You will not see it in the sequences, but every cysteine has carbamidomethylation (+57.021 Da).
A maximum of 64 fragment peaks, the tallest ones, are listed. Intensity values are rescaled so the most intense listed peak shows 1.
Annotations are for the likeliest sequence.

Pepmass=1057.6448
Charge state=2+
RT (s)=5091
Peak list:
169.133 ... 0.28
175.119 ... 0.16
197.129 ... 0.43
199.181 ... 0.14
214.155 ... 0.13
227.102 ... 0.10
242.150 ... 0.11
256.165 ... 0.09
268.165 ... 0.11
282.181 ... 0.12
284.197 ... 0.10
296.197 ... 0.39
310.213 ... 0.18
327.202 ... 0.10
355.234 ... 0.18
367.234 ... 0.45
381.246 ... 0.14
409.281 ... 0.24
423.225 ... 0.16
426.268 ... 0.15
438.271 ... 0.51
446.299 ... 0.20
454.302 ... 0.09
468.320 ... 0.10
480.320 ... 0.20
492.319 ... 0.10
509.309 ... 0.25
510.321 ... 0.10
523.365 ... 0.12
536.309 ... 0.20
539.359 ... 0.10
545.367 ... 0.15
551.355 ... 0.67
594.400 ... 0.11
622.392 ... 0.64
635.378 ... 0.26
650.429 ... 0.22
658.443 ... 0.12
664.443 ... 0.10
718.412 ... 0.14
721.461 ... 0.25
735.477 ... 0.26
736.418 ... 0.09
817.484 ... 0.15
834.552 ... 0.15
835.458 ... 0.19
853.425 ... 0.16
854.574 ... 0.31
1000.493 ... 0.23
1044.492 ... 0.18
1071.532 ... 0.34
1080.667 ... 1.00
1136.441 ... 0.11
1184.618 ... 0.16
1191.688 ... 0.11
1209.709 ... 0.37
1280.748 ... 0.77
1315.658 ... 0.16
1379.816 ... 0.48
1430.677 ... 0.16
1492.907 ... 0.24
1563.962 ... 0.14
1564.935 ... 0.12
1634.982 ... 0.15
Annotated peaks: y4 446.299, y5 545.367, y6 658.443, y8 854.574, y10 1080.667, y11 1209.709, y12 1280.748, y13 1379.816, y14 1492.907, y16 1634.982, b3 282.181, b4 381.246, b5 480.320, b6 551.355, b7 622.392, b8 735.477, b9 834.552, y11-H2O 1191.688, a7 594.400, PV-CO internal 169.133, PV internal 197.129, EP internal 227.102, VAA internal 242.150, AAL internal 256.165, APV internal 268.165, ALV internal 284.197, PVV internal 296.197, PVI internal 310.213, VAAL internal 355.234, APVV internal 367.234, PVIV internal 409.281, PEPV internal 423.225, PVVAA internal 438.271, PEPVI internal 536.309, PEPVIV internal 635.378
Proposed peptide: IAPVVAALVAEPEPVIVTVVK, probability 99%
PTMs: none | Chemical formula: C100H172N22O27 | Mass error: -0.6 ppm | Intensity explained: 69% | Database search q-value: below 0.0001 | From protein: FHA domain-containing protein (DPMN_065973, A0A9D3YWY0) | Protein's organism: Dreissena polymorpha | Measured neutral mass: 2113.275 Da

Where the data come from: The biological source of the sample is Dreissena polymorpha. Protease for the digest: trypsin. The spectra were recorded on Q Exactive.